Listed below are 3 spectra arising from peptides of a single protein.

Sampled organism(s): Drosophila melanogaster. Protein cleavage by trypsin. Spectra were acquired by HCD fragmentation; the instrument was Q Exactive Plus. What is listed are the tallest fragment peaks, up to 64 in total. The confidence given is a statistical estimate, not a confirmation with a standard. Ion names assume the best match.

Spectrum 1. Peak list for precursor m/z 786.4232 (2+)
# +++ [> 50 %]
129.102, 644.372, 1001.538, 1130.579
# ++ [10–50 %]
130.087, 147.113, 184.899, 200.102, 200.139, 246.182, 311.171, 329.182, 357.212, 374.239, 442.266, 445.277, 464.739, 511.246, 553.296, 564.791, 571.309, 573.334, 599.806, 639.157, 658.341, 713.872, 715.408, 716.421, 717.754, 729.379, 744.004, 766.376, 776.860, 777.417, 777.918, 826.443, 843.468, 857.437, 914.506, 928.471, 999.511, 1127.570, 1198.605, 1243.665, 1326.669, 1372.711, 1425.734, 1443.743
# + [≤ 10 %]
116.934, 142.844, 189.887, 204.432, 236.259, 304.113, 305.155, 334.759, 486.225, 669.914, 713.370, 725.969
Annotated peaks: 147.113 -> y1+ | 246.182 -> y2+ | 374.239 -> y3+ | 445.277 -> y4+ | 573.334 -> y5+ | 644.372 -> y6+ | 715.408 -> y7+ | 843.468 -> y8+ | 914.506 -> y9+ | 1001.538 -> y10+ | 1130.579 -> y11+ | 1243.665 -> y12+ | 1372.711 -> y13+ | 1443.743 -> y14+ | 200.139 -> b2+ | 329.182 -> b3+ | 442.266 -> b4+ | 571.309 -> b5+ | 658.341 -> b6+ | 729.379 -> b7+ | 857.437 -> b8+ | 928.471 -> b9+ | 464.739 -> b9++ | 999.511 -> b10+ | 1127.570 -> b11+ | 1198.605 -> b12+ | 599.806 -> b12++ | 1326.669 -> b13+ | 1425.734 -> b14+ | 713.370 -> b14++ | 129.102 -> y1-H2O+ | 130.087 -> y1-NH3+ | 357.212 -> y3-NH3+ | 826.443 -> y8-NH3+ | 311.171 -> b3-H2O+ | 553.296 -> b5-H2O+ | 777.417 -> parent-H2O++ | 200.102 -> AQ internal | 713.872 -> b14++ 13C | 777.918 -> parent-H2O++ 13C
Candidate: KAELESAQAAQAQVK, very strong

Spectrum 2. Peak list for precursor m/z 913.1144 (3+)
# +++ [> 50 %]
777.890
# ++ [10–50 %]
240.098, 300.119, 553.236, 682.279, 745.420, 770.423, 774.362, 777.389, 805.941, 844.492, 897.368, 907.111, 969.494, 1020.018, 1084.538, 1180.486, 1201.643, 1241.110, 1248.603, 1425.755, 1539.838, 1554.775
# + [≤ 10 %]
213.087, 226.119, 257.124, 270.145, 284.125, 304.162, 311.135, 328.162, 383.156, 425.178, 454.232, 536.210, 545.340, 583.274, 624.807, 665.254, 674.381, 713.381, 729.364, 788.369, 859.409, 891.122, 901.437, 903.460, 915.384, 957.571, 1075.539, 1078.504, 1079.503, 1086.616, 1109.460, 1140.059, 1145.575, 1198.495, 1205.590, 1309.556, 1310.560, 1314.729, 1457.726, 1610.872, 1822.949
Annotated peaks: 304.162 -> y2+ | 545.340 -> y4+ | 674.381 -> y5+ | 745.420 -> y6+ | 844.492 -> y7+ | 957.571 -> y8+ | 1086.616 -> y9+ | 1201.643 -> y10+ | 1314.729 -> y11+ | 1539.838 -> y13+ | 770.423 -> y13++ | 1610.872 -> y14+ | 805.941 -> y14++ | 1822.949 -> y16+ | 969.494 -> y17++ | 1020.018 -> y18++ | 1084.538 -> y19++ | 1205.590 -> y21++ | 1241.110 -> y22++ | 257.124 -> b2+ | 328.162 -> b3+ | 915.384 -> b8+ | 1198.495 -> b11+ | 1425.755 -> y12-NH3+ | 713.381 -> y12-NH3++ | 903.460 -> y16-NH3++ | 1075.539 -> y19-H2O++ | 1140.059 -> y20-NH3++ | 240.098 -> b2-NH3+ | 311.135 -> b3-NH3+ | 425.178 -> b4-NH3+ | 553.236 -> b5-NH3+ | 682.279 -> b6-NH3+ | 897.368 -> b8-H2O+ | 1180.486 -> b11-H2O+ | 907.111 -> parent-H2O+++ | 213.087 -> DP internal | 226.119 -> PQ internal | 284.125 -> PDA internal | 454.232 -> PQLD internal | 583.274 -> PQLDE internal
Candidate: QQANQETDPDAPQLDELVAEKLER, very strong

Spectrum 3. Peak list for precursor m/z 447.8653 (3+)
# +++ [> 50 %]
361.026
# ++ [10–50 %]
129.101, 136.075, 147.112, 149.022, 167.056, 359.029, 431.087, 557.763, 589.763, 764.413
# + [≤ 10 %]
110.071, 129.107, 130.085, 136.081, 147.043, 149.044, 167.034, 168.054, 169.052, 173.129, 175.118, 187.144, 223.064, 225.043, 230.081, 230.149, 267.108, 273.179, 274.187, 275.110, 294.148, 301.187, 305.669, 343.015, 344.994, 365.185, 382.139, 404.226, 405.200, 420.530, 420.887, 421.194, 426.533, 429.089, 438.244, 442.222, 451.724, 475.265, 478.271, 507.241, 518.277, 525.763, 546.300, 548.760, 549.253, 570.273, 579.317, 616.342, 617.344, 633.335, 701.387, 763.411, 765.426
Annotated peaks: 147.112 -> y1+ | 294.148 -> y2+ | 365.185 -> y3+ | 478.271 -> y4+ | 579.317 -> y5+ | 451.724 -> y8++ | 589.763 -> y10++ | 382.139 -> b6++ | 129.101 -> y1-H2O+ | 130.085 -> y1-NH3+ | 230.149 -> y2-CH4SO+ | 301.187 -> y3-CH4SO+ | 701.387 -> y7-CH4SO+ | 507.241 -> y9-H2O++ | 557.763 -> y10-CH4SO++ | 426.533 -> parent-CH4SO+++ | 110.071 -> immonium H | 136.075 -> immonium Y
Candidate: YM[+15.9949]EHGETLAM[+15.9949]K, very strong

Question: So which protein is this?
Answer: N(Alpha)-acetyltransferase 15/16, isoform A (Naa15-16, Q9VWI2).

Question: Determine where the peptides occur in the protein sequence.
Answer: YMEHGETLAMK (43-53), KAELESAQAAQAQVK (608-622), QQANQETDPDAPQLDELVAEKLER (631-654).

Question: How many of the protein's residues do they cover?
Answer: 50 of the 890 residues, or 6%.